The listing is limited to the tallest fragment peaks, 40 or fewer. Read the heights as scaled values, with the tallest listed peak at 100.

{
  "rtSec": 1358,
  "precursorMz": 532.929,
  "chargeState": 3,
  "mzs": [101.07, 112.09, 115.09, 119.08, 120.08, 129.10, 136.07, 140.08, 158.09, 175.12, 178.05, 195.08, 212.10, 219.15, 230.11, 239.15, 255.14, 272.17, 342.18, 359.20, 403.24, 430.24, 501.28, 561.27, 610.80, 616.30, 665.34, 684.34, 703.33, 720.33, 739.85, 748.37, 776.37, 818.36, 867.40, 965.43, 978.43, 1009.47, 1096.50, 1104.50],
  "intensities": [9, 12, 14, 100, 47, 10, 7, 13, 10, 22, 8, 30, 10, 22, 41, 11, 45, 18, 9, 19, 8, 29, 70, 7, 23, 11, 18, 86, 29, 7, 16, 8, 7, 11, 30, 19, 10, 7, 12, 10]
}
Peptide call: TQFVRFDSDAASPR
ID confidence: 0.99
Mods: none | Molecular formula: C69H105N21O23 | Monoisotopic mass: 1595.7692 Da | Intensity explained: 66% | Bonds covered: 13 of 13 | Neutral mass: 1595.765 Da | Residues the ladder does not order: none
Fragment assignments: 175.12 y1 | 272.17 y2 | 359.20 y3 | 430.24 y4 | 501.28 y5 | 616.30 y6 | 703.33 y7 | 818.36 y8 | 965.43 y9 | 561.27 y10^2 | 610.80 y11^2 | 684.34 y12^2 | 748.37 y13^2 | 230.11 b2 | 1096.50 b9 | 158.09 y1-NH3 | 255.14 y2-NH3 | 342.18 y3-NH3 | 1104.50 y10-NH3 | 739.85 y13-NH3^2 | 212.10 b2-H2O | 403.24 FVR internal | 101.07 immonium Q | 112.09 immonium R-NH3 | 120.08 immonium F

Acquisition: Source species: Homo sapiens. Precursor fragmentation: HCD.